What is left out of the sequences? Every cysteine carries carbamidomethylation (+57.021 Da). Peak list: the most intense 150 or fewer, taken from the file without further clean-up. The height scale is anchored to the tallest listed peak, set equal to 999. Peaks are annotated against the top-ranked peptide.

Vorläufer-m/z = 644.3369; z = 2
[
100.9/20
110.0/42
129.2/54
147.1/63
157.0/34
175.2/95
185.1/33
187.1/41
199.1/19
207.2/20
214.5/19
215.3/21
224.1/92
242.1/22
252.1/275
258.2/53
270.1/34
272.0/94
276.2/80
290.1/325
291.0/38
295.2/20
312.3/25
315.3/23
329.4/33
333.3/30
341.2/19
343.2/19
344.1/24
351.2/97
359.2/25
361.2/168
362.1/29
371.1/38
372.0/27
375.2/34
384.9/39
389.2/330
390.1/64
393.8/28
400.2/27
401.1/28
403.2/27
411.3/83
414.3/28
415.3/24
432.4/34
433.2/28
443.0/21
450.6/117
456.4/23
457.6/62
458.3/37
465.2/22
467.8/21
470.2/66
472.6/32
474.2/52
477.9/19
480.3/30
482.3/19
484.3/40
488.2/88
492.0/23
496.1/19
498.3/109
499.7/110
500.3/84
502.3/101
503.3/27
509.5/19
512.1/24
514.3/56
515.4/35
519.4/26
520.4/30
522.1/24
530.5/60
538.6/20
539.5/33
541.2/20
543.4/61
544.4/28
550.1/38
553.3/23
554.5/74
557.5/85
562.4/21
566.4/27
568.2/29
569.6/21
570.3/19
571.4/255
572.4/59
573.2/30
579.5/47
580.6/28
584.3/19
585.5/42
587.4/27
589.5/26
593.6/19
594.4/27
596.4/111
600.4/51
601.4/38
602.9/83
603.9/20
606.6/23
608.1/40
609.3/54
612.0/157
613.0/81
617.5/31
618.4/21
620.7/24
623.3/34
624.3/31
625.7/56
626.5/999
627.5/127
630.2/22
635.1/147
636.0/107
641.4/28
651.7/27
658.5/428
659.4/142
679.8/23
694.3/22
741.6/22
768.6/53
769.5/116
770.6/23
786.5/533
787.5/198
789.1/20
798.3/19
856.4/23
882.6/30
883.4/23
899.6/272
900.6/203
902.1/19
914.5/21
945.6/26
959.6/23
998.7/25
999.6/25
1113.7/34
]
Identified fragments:
* 571.4 = y(5)+
* 658.5 = y(6)+ +S
* 786.5 = y(7)+ +Q
* 899.6 = y(8)+ +I
* 450.6 = y(8)++
* 998.7 = y(9)+ +V
* 290.1 = b(3)+ +SSD
* 389.2 = b(4)+ +V
* 502.3 = b(5)+ +I
* 641.4 = y(6)-NH3+
* 769.5 = y(7)-NH3+
* 882.6 = y(8)-NH3+
* 272.0 = b(3)-H2O+
* 484.3 = b(5)-H2O+
* 147.1 = a(2)+
* 361.2 = a(4)+
* 175.2 = b(2)+ or y(1)+
* 557.5 = y(10)++ or b(11)++
* 390.1 = b(4)+ 13C
* 503.3 = b(5)+ 13C
* 572.4 = y(5)+ 13C
* 659.4 = y(6)+ 13C
* 770.6 = y(7)-NH3+ 13C
* 787.5 = y(7)+ 13C
Candidate: SSDVIQSPGNKR
How sure: 0.99
Not ruled out: none
Molecular formula: C52H90N18O20 | Theoretical neutral mass: 1286.6579 Da | Precursor error: +1.1 ppm | Source protein: Signal recognition particle 14 kDa protein (TGME49_256050, A0A125YZB6) | Position in protein: 117-128 | Organism: Toxoplasma gondii

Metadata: The specimen is from Toxoplasma gondii. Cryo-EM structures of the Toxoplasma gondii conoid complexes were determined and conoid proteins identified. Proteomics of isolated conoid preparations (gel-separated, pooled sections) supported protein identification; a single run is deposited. enzyme=trypsin. Spectrometer: Orbitrap Eclipse. Fragment m/z values are accurate only to about 0.5.